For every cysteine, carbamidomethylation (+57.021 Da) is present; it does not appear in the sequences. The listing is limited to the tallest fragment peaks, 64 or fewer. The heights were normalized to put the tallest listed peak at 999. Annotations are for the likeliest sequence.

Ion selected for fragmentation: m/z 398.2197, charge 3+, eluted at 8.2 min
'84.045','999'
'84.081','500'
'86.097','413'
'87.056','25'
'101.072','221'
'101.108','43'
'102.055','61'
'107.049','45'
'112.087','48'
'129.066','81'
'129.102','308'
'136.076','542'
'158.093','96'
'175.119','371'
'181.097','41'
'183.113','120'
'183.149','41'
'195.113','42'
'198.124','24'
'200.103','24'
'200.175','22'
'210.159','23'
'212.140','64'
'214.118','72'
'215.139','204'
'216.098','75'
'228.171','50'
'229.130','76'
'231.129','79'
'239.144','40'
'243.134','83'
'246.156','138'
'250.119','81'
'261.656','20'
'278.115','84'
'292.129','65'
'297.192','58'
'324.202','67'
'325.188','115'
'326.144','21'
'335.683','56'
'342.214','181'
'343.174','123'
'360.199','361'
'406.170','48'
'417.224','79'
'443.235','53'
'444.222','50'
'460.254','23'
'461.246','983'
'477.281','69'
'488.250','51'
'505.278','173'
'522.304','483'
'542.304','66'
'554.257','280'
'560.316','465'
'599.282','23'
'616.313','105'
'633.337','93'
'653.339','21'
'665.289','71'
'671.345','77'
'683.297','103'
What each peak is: y1 +R = 175.119 | y2 +A = 246.156 | y3 +N = 360.199 | y4 +T = 461.246 | y4^2+ = 231.129 | y5 +V = 560.316 | b2 +KV = 228.171 | b3 +N = 342.214 | b4 +Y = 505.278 | b5 +Q = 633.337 | y1-17 = 158.093 | y2-17 = 229.130 | y3-17 = 343.174 | y4-18 = 443.235 | y4-17 = 444.222 | y5-18 = 542.304 | y6-17 = 671.345 | y6-18^2+ = 335.683 | b2-18 = 210.159 | b3-18 = 324.202 | b3-17 = 325.188 | b4-17 = 488.250 | b5-17 = 616.313 | a1 = 101.108 | a2 = 200.175 | a4 = 477.281 | internal-VN = 214.118 | internal-TN = 216.098 | internal-NY-28 = 250.119 | internal-NY = 278.115 | internal-YQ = 292.129 | internal-NYQ = 406.170 | immonium Q-17 = 84.045 | immonium K-17 = 84.081 | immonium N = 87.056 | immonium Q = 101.072 | immonium R-17 = 112.087 | immonium Y = 136.076
Possible identities:
1. KVNYQVTNAR [99%]
PTMs: none | Elemental formula: C51H85N17O16 | Bond coverage: 8 of 9 | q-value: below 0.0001 | Protein: DNA-directed RNA polymerase subunit alpha (rpoA, Q1D748) | Residues: 185-194 | Measured neutral mass: 1191.637 Da | Residues the ladder does not order: K1-V2

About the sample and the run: Species sampled: Myxococcus xanthus DK 1622. Experimental condition: strain: DK1622 derivative. The peptides result from digestion with trypsin. Instrument used: Q Exactive.